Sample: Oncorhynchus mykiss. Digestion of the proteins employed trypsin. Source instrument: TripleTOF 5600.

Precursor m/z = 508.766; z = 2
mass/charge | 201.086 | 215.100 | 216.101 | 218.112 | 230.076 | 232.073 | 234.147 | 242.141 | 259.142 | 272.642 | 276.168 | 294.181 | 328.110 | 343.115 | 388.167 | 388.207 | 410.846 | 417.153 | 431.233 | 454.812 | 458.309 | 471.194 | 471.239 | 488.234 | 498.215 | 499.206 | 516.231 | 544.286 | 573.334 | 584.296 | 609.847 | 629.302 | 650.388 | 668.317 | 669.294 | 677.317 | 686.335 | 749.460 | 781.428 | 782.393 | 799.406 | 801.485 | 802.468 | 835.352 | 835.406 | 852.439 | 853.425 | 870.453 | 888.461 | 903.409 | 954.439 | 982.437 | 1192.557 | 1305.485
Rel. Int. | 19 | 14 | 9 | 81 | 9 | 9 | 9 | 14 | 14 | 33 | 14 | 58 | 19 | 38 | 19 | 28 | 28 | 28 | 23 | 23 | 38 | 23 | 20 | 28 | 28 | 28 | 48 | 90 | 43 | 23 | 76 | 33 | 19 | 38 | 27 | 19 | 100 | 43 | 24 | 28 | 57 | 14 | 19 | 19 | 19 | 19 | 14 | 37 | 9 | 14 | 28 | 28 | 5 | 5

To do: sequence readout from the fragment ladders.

The precursor is at m/z 508.766, its charge is 2+, and its neutral mass is 1015.517 Da.

The b series goes from the N-terminus, and its starting value is a proton (1.007):
b ion 417.153: +416.146 = a gap (residues unknown)
b ion 516.231: +99.078 = V
b ion 629.302: +113.071 = L/I
b ion 686.335: +57.033 = G
b ion 799.406: +113.071 = L/I
b ion 870.453: +71.047 = A
(MH+ - H2O) less the final b ion: 128.06 = Q

The steps fix {416.146}VLGLAQ, where a mass stands for residues that they leave open. I and L are not distinguished.

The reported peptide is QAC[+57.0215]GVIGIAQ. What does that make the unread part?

416.146 Da is QAC[+57.0215]G, whose residues add up to 416.148.
Whole peptide: calculated 1015.512 Da, measured 1015.517.

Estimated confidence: 99%
Fragment assignments:
m/z 201.086: y2-NH3
m/z 218.112: y2
m/z 388.167: int(AC[+57.0215]GV)
m/z 417.153: b4
m/z 498.215: b5-H2O
m/z 499.206: b5-NH3
m/z 516.231: b5
m/z 629.302: b6
m/z 668.317: b7-H2O
m/z 669.294: b7-NH3
m/z 686.335: b7
m/z 782.393: b8-NH3
m/z 799.406: b8
m/z 852.439: b9-H2O
m/z 853.425: b9-NH3
m/z 870.453: b9
m/z 888.461: y9